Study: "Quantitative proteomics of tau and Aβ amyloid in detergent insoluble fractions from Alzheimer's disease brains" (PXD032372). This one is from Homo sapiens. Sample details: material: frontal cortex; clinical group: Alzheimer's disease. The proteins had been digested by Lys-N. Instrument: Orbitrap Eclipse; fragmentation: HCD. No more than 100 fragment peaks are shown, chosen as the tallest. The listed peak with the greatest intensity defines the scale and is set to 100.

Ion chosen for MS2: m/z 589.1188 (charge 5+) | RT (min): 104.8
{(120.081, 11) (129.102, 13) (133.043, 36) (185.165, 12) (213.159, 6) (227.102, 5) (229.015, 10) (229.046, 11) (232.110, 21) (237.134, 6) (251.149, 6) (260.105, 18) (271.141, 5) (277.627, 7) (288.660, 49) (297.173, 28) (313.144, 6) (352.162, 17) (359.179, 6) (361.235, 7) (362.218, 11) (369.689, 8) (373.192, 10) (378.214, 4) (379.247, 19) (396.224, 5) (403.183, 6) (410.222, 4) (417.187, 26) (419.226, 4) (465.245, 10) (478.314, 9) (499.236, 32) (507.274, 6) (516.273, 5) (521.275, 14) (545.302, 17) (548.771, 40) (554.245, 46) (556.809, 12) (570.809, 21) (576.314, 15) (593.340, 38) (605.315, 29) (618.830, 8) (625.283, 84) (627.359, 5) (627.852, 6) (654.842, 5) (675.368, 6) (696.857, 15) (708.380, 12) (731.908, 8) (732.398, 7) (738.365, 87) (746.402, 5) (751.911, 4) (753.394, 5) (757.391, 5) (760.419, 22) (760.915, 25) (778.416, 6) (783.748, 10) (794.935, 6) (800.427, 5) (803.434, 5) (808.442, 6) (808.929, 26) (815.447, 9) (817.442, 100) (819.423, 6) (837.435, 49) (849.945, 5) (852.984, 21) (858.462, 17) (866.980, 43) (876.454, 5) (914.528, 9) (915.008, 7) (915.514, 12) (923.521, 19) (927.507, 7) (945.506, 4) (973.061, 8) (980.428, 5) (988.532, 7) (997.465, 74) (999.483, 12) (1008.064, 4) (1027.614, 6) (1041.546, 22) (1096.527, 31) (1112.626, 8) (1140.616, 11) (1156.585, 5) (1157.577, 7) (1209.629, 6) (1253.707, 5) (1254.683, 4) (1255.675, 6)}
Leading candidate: KLHVDPENFRLLGNVLVC(cam)VLAHH(cam)FG
Assignment confidence: 0.70
Alternatives: n/a
Assigned peaks:
417.187,y3
554.245,y4
277.627,y4(2+)
625.283,y5
313.144,y5(2+)
738.365,y6
369.689,y6(2+)
837.435,y7
419.226,y7(2+)
997.465,y8
499.236,y8(2+)
1096.527,y9
548.771,y9(2+)
1209.629,y10
605.315,y10(2+)
654.842,y11(2+)
708.380,y18(3+)
783.748,y20(3+)
379.247,b3
478.314,b4
593.340,b5
297.173,b5(2+)
819.423,b7
410.222,b7(2+)
618.830,b10(2+)
675.368,b11(2+)
731.908,b12(2+)
760.419,b13(2+)
817.442,b14(2+)
545.302,b14(3+)
866.980,b15(2+)
923.521,b16(2+)
973.061,b17(2+)
361.235,b3-H2O
362.218,b3-NH3
576.314,b5-NH3
288.660,b5-NH3(2+)
751.911,b13-NH3(2+)
808.442,b14-H2O(2+)
808.929,b14-NH3(2+)
858.462,b15-NH3(2+)
915.008,b16-NH3(2+)
1254.683,b22-NH3(2+)
185.165,internal VL-CO
213.159,internal VL
227.102,internal PE
232.110,internal VC(cam)-CO
237.134,internal HV
251.149,internal LH
260.105,internal VC(cam)
271.141,internal GNV
352.162,internal HVD
373.192,internal LVC(cam)
403.183,internal AHH(cam)
465.245,internal LHVD
120.081,imm. F
133.043,imm. C(cam)
760.915,b13(2+) iso1
915.514,b16-NH3(2+) iso1